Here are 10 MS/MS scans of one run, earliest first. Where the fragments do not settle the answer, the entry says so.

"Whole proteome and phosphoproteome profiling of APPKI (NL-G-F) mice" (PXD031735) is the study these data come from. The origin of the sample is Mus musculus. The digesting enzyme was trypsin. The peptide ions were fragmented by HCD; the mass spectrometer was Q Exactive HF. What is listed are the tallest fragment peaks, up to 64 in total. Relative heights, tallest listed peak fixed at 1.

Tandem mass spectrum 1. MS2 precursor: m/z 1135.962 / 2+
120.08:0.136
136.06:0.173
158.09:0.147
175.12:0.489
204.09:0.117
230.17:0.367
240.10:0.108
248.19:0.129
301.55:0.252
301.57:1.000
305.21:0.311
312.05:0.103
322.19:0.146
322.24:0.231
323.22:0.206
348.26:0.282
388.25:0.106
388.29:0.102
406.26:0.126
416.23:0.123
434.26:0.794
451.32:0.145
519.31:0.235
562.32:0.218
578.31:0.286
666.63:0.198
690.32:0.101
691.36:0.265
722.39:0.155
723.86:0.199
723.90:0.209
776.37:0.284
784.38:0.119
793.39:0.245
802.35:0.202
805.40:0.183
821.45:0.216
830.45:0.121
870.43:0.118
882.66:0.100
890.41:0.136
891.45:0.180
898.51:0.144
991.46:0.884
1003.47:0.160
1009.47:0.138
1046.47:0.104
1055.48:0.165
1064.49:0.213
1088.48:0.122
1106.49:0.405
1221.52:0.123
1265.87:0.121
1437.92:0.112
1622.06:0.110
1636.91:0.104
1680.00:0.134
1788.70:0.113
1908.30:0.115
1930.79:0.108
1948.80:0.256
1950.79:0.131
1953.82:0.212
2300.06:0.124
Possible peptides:
1) (tmtpro)-EQENM(ox)DDTNS(ph)EQQFR, 0.95
PTMs: a TMTpro tag on the N-terminus, oxidation on M5 and phosphorylation on S10; Bond coverage: 7 of 14
Matched peaks: 175.12: y1, 322.19: y2, 578.31: y4, 434.26: b1, 562.32: b2, 691.36: b3, 805.40: b4, 158.09: y1-NH3, 690.32: y5-NH3, 776.37: y6-H3PO4, 890.41: y7-H3PO4, 991.46: y8-H3PO4, 1106.49: y9-H3PO4, 1221.52: y10-H3PO4, 1003.47: b6-CH4SO, 406.26: a1, 120.08: immonium F, 305.21: tag ion

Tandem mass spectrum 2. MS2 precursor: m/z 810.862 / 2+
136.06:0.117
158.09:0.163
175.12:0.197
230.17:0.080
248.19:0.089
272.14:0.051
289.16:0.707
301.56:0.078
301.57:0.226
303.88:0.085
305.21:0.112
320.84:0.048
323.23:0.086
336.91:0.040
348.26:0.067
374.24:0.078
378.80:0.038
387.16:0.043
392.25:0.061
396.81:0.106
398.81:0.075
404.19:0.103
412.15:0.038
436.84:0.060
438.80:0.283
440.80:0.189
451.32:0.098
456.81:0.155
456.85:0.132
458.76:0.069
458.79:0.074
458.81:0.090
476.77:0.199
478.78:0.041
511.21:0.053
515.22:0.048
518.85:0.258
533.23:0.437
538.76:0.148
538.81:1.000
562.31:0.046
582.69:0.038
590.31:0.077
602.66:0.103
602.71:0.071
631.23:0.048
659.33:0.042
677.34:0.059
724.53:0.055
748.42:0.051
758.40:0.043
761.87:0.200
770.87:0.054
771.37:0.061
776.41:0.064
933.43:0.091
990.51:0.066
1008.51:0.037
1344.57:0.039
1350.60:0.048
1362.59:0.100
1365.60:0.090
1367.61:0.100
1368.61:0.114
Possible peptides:
1) (tmtpro)-SS(ph)ESVVDEDGGR, 0.80
2) (tmtpro)-S(ph)SESVVDEDGGR, 0.15
Too few site-determining ions to place the modification firmly.
Matched peaks for the leading candidate: 175.12: y1, 289.16: y3, 404.19: y4, 533.23: y5, 933.43: y9, 392.25: b1, 158.09: y1-NH3, 272.14: y3-NH3, 387.16: y4-NH3, 515.22: y5-H2O, 631.23: y6-NH3, 590.31: b3-H3PO4, 677.34: b4-H3PO4, 776.41: b5-H3PO4, 990.51: b7-H3PO4, 761.87: precursor-H3PO4²⁺, 305.21: tag ion

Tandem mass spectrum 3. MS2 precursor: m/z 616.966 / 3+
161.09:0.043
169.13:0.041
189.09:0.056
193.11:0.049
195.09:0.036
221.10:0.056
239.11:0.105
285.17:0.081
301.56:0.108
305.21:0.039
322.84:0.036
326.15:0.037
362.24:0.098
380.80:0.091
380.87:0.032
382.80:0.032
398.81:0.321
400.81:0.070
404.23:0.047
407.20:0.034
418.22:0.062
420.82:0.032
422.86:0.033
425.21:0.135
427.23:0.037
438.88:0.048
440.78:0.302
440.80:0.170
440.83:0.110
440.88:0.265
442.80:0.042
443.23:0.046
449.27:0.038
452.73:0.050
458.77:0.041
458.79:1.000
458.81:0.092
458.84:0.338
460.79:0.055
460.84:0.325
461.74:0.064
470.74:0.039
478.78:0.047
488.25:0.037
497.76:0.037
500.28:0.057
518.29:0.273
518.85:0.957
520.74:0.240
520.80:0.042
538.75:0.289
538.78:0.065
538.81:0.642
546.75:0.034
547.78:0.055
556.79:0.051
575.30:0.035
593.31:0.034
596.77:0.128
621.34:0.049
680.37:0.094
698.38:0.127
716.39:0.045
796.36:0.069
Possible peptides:
1) (tmtpro)-GSS(ph)PTHSATPVHTSV, 0.85
PTMs: a TMTpro tag on the N-terminus and phosphorylation on S3; Bond coverage: 3 of 14
Matched peaks: 443.23: y4, 362.24: b1, 449.27: b2, 425.21: y4-H2O, 621.34: y6-H2O, 518.29: b3-H3PO4, 716.39: b5-H3PO4, 796.36: b5-H2O, 427.23: b6-H3PO4²⁺, 470.74: b7-H3PO4²⁺, 556.79: b9-H3PO4²⁺, 596.77: b9-H2O²⁺, 305.21: tag ion

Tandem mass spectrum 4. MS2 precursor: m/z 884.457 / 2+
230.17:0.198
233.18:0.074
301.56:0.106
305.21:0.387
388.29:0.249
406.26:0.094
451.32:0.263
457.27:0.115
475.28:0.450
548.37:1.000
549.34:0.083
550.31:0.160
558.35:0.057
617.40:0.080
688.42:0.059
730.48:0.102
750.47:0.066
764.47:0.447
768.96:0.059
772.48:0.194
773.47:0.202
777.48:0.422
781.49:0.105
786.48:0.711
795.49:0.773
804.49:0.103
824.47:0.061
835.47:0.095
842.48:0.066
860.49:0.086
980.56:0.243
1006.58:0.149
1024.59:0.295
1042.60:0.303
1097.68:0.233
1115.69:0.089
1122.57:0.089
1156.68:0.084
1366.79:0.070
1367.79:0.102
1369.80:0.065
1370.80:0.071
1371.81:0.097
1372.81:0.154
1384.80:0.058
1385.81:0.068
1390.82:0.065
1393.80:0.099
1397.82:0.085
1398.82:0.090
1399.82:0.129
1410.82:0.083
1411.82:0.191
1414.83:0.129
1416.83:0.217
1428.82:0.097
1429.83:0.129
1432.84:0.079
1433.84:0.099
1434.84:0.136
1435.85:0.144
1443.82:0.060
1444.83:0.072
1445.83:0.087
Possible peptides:
1) (tmtpro)-TS(ph)PNRLS(ph)PK(tmtpro), 0.99
PTMs: a TMTpro tag on the N-terminus, phosphorylation on S2, phosphorylation on S7 and a TMTpro tag on K9; Bond coverage: 3 of 8; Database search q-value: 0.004
Matched peaks: 451.32: y1, 548.37: y2, 406.26: b1, 617.40: y3-H3PO4, 730.48: y4-H3PO4, 1097.68: y7-H3PO4, 549.34: y7-H3PO4²⁺, 475.28: b2-H3PO4, 842.48: b5-H3PO4, 1122.57: b7-H3PO4, 835.47: precursor-H3PO4²⁺, 305.21: tag ion

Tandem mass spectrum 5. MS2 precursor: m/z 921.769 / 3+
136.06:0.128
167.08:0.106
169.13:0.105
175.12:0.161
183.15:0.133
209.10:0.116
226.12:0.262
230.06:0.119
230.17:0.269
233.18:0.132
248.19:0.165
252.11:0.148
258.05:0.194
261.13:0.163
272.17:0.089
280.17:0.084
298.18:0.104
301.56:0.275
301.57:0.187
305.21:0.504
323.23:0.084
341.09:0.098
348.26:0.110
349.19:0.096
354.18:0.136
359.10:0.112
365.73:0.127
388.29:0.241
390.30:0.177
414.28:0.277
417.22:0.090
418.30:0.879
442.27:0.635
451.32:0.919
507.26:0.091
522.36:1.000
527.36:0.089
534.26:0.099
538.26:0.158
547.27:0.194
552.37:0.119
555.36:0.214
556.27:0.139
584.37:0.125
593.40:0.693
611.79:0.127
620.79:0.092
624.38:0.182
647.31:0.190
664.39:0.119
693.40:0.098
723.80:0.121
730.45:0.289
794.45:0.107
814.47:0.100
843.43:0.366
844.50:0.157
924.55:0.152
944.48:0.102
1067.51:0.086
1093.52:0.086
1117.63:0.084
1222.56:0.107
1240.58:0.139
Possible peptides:
1) (tmtpro)-HLS(ph)STS(ph)DDEPLSSVNHAAK(tmtpro), 0.25
2) (tmtpro)-HLS(ph)S(ph)TSDDEPLSSVNHAAK(tmtpro), 0.20
3) (tmtpro)-HLSS(ph)TS(ph)DDEPLSSVNHAAK(tmtpro), 0.15
4) (tmtpro)-HLS(ph)ST(ph)SDDEPLSSVNHAAK(tmtpro), 0.15
Too few site-determining ions to place the modification firmly.
Matched peaks for the leading candidate: 451.32: y1, 522.36: y2, 593.40: y3, 730.45: y4, 365.73: y4²⁺, 844.50: y5, 1117.63: y8, 664.39: y10²⁺, 442.27: b1, 555.36: b2, 624.38: b3-H3PO4, 414.28: a1, 527.36: a2, 280.17: internal PLS-H2O, 298.18: internal PLS, 305.21: tag ion

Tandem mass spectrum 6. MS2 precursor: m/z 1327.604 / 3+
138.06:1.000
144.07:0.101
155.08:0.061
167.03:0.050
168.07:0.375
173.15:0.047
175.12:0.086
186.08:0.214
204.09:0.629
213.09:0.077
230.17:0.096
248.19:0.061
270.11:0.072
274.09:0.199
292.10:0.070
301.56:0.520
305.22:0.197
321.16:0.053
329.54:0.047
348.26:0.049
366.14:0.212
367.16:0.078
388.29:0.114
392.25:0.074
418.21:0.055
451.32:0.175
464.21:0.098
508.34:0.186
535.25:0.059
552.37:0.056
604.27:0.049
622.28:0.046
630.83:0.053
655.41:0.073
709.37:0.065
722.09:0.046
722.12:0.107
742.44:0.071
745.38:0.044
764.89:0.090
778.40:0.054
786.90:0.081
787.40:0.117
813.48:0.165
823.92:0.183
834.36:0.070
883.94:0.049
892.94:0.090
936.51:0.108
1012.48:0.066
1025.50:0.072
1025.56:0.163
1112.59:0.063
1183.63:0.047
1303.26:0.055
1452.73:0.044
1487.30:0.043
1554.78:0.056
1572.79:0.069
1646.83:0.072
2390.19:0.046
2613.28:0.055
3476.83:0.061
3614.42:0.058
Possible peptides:
1) (tmtpro)-SSTEARPGTS(ph)TAGT(ph)PDGPEAPPGPDASPDASFGK(tmtpro), 0.55
2) (tmtpro)-SSTEARPGT(ph)STAGT(ph)PDGPEAPPGPDASPDASFGK(tmtpro), 0.30
Too few site-determining ions to place the modification firmly.
Matched peaks for the leading candidate: 451.32: y1, 508.34: y2, 655.41: y3, 742.44: y4, 813.48: y5, 1025.56: y7, 1112.59: y8, 1183.63: y9, 1452.73: y12, 1646.83: y14, 823.92: y14²⁺, 392.25: b1, 709.37: b4, 936.51: b6, 630.83: b10-H3PO4²⁺, 745.38: b13-H3PO4²⁺, 270.11: internal PDG, 367.16: internal PDGP, 464.21: internal PPGPD, 535.25: internal PPGPDA, 305.22: tag ion

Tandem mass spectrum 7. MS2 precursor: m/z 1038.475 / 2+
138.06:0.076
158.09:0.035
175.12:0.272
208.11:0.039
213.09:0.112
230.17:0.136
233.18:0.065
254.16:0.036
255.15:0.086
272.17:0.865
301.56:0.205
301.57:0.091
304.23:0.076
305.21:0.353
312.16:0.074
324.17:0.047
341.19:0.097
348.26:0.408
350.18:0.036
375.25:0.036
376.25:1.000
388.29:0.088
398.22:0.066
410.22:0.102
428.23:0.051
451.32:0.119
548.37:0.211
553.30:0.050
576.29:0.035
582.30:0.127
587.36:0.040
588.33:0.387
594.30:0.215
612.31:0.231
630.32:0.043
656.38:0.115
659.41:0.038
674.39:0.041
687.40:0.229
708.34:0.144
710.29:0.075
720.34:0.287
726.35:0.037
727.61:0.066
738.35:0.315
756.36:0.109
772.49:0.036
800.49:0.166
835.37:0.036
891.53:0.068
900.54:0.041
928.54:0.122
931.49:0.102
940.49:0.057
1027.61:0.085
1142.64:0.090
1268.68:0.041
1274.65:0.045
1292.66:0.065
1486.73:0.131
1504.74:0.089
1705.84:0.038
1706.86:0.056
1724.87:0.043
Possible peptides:
1) (tmtpro)-APDVLQVDGS(ph)PSSS(ph)PR, 0.98
PTMs: a TMTpro tag on the N-terminus, phosphorylation on S10 and phosphorylation on S14; Bond coverage: 10 of 15; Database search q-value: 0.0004
Matched peaks: 175.12: y1, 272.17: y2, 710.29: y6, 376.25: b1, 588.33: b3, 687.40: b4, 800.49: b5, 928.54: b6, 1027.61: b7, 1142.64: b8, 158.09: y1-NH3, 254.16: y2-H2O, 255.15: y2-NH3, 341.19: y3-H3PO4, 428.23: y4-H3PO4, 612.31: y6-H3PO4, 1268.68: b10-H3PO4, 348.26: a1, 659.41: a4, 772.49: a5, 213.09: internal PD, 312.16: internal PDV, 553.30: internal PDVLQ, 305.21: tag ion

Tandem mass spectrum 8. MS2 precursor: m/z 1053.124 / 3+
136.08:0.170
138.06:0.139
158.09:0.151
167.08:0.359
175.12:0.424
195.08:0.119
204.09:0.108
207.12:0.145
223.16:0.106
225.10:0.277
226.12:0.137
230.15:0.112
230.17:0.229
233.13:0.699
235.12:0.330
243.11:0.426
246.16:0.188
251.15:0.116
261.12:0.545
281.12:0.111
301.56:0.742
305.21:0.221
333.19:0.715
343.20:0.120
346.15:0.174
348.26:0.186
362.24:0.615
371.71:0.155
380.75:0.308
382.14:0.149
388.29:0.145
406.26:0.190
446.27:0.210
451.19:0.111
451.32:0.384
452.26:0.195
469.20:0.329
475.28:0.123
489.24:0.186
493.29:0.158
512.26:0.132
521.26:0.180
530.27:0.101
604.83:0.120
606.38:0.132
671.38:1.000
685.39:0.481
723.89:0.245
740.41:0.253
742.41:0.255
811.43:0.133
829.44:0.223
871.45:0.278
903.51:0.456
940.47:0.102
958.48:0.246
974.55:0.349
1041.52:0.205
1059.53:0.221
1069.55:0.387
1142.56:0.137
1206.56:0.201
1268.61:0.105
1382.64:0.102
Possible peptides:
1) (tmtpro)-GPPEGSETM(ox)PYIDES(ph)PTMS(ph)PQLSAR, 0.90
2) (tmtpro)-GPPEGSETM(ox)PY(ph)IDESPTMS(ph)PQLSAR, 0.10
Too few site-determining ions to place the modification firmly.
PTMs: a TMTpro tag on the N-terminus, oxidation on M9, phosphorylation on S15 and phosphorylation on S19; Bond coverage: 12 of 24
Matched peaks for the leading candidate: 175.12: y1, 246.16: y2, 333.19: y3, 446.27: y4, 671.38: y6, 362.24: b1, 685.39: b4, 742.41: b5, 829.44: b6, 958.48: b7, 1059.53: b8, 1206.56: b9, 158.09: y1-NH3, 740.41: y7-H3PO4, 871.45: y8-H3PO4, 1069.55: y10-H3PO4, 811.43: b6-H2O, 940.47: b7-H2O, 1041.52: b8-H2O, 1142.56: b9-CH4SO, 489.24: internal PYID, 136.08: immonium Y, 305.21: tag ion

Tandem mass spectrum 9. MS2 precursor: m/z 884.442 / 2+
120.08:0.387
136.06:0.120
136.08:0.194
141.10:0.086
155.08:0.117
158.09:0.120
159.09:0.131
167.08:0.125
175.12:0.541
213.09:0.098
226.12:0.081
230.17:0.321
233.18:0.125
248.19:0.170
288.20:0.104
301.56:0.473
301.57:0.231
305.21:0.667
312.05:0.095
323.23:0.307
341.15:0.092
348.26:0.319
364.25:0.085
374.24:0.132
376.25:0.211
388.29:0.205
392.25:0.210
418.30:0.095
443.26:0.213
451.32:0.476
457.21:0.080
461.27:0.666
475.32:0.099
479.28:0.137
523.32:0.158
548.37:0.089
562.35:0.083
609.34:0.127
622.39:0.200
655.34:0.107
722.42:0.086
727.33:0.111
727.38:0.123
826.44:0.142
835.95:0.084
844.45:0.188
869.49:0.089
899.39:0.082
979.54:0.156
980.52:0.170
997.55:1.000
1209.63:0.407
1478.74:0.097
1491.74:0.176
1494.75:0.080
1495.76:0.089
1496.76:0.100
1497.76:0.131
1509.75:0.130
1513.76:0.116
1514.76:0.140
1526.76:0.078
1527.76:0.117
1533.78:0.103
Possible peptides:
1) (tmtpro)-SS(ph)PDQFLFSSLR, 0.90
PTMs: a TMTpro tag on the N-terminus and phosphorylation on S2; Bond coverage: 8 of 11; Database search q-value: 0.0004
Matched peaks: 175.12: y1, 288.20: y2, 609.34: y5, 722.42: y6, 869.49: y7, 997.55: y8, 1209.63: y10, 392.25: b1, 899.39: b5, 158.09: y1-NH3, 979.54: y8-H2O, 980.52: y8-NH3, 461.27: b2-H3PO4, 364.25: a1, 341.15: internal PDQ, 120.08: immonium F, 305.21: tag ion

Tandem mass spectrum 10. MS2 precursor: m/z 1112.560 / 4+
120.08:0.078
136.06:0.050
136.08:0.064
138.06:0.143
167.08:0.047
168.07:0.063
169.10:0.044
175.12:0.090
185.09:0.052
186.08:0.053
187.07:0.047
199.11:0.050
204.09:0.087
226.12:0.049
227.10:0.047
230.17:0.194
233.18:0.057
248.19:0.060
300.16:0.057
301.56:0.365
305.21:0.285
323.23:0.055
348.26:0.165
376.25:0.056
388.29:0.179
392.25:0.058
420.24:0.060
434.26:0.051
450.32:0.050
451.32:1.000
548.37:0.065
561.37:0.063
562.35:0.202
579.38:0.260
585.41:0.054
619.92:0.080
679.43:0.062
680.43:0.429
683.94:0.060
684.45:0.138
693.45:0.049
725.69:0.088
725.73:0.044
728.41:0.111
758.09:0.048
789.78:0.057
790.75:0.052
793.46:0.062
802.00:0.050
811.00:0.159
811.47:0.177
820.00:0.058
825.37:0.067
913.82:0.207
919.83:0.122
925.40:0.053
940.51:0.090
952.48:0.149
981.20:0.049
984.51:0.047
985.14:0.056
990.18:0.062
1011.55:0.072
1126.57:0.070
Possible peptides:
1) (tmtpro)-K(tmtpro)K(tmtpro)S(ph)EPSSPDHGS(ph)SAIEQDLAALDAEMTQK(tmtpro), 0.20
2) (tmtpro)-K(tmtpro)K(tmtpro)S(ph)EPSSPDHGSS(ph)AIEQDLAALDAEMTQK(tmtpro), 0.20
3) (tmtpro)-K(tmtpro)K(tmtpro)S(ph)EPSS(ph)PDHGSSAIEQDLAALDAEMTQK(tmtpro), 0.15
4) (tmtpro)-K(tmtpro)K(tmtpro)SEPSS(ph)PDHGS(ph)SAIEQDLAALDAEMTQK(tmtpro), 0.10
Too few site-determining ions to place the modification firmly.
Matched peaks for the leading candidate: 451.32: y1, 579.38: y2, 680.43: y3, 811.47: y4, 940.51: y5, 1011.55: y6, 1126.57: y7, 585.41: b2²⁺, 985.14: b18³⁺, 561.37: y2-H2O, 562.35: y2-NH3, 793.46: y4-H2O, 619.92: b3-H3PO4²⁺, 684.45: b4-H3PO4²⁺, 820.00: b7-H3PO4²⁺, 300.16: internal DLA, 305.21: tag ion